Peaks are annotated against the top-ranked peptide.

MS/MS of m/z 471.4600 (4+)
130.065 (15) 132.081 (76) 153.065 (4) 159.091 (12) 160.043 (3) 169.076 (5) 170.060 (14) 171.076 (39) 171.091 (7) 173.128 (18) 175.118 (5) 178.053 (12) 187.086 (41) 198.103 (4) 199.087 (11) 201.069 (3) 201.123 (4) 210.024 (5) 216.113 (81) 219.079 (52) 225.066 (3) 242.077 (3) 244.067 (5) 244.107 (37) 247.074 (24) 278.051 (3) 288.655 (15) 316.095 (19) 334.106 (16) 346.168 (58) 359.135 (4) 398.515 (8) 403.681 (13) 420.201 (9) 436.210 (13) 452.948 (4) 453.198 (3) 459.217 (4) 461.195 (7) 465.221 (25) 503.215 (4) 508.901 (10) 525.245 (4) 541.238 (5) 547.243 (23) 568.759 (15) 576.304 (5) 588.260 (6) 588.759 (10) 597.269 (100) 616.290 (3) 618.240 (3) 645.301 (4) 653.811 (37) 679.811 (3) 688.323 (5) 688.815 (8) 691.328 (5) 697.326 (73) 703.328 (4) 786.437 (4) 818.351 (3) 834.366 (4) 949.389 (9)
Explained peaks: y1 +R 175.118 | y4 +GMG 420.201 | y5 +R 576.304 | y5^2+ 288.655 | y6 +D 691.328 | y6^2+ 346.168 | y7^2+ +D 403.681 | y8^2+ +D 461.195 | y9^2+ +K 525.245 | y10^2+ +S 568.759 | y11^2+ +G 597.269 | y11^3+ 398.515 | y12^2+ +L 653.811 | y12^3+ 436.210 | y13^2+ +S 697.326 | y13^3+ 465.221 | y14^3+ +M 508.901 | y15^3+ +D 547.243 | b2 +GW 244.107 | b3 +D 359.135 | y11-18^2+ 588.260 | y11-17^2+ 588.759 | y12-17^2+ 645.301 | y13-18^2+ 688.323 | y13-17^2+ 688.815 | a2 216.113 | int. SL-28 173.128 | int. MS-18 201.069 | int. SL 201.123 | int. MS 219.079 | int. DM 247.074 | int. DMS-18 316.095 | int. DMS 334.106 | immonium W 159.091
Rank 1: GWDMSLGSKDDDRGMGR
Certainty: 0.99
Molecular formula: C75H119N25O28S2
Theoretical neutral mass: 1881.8098 Da
Backbone bonds with an ion: 13 of 16
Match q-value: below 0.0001
Neutral mass: 1881.811 Da
Residues the ladder does not order: G1-W2, G14-G16

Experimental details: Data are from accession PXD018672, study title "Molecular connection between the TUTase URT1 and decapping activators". The sample material stems from Arabidopsis thaliana. Anti-myc or anti-GFP magnetic bead IP from flower extracts, formaldehyde crosslinking in some; trypsin digestion; nanoLC-MS/MS on Q Exactive+ or TripleTOF 5600; spectral count quantification. Digestion was done with trypsin.